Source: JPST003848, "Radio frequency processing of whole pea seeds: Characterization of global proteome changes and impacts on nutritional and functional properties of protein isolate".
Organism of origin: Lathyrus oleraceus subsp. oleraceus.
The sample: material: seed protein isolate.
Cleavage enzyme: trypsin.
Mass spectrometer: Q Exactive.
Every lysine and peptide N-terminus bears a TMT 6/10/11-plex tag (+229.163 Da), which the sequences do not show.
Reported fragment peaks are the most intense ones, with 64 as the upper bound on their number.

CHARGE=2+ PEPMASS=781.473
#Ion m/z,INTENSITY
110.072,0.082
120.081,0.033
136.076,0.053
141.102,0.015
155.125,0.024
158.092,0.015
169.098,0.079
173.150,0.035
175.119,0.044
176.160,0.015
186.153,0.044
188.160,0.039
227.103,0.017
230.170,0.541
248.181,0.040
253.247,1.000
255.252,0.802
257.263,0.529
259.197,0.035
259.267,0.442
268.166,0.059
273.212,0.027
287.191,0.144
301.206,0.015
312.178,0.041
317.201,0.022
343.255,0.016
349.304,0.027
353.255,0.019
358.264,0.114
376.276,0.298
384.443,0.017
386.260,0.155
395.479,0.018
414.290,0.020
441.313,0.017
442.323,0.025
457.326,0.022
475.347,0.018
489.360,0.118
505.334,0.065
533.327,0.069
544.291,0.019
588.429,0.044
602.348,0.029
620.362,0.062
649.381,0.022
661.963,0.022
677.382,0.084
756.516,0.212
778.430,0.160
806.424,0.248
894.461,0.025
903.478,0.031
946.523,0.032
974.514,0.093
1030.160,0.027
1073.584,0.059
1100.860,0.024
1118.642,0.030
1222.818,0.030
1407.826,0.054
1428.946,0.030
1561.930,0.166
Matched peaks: 376.276: y1 +K | 489.360: y2 +I | 588.429: y3 +V | 756.516: y5 +PA | 287.191: b1 +G | 386.260: b2 +V | 533.327: b3 +F | 620.362: b4 +S | 677.382: b5 +G | 806.424: b6 +E | 903.478: b7 +P | 974.514: b8 +A | 1073.584: b9 +V | 602.348: b4-H2O | 259.197: a1 | 358.264: a2 | 505.334: a3 | 778.430: a6 | 946.523: a8 | 1561.930: precursor | 268.166: internal PAV | 120.081: imm. F | 230.170: whole tag
Best match: GVFSGEPAVIK
Est. probability: 0.99
Modifications: only the fixed ones
Matched intensity: 42%
Backbone bonds with an ion: 10 of 10
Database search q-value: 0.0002
Protein's organism: Pisum sativum
Neutral mass: 1560.931 Da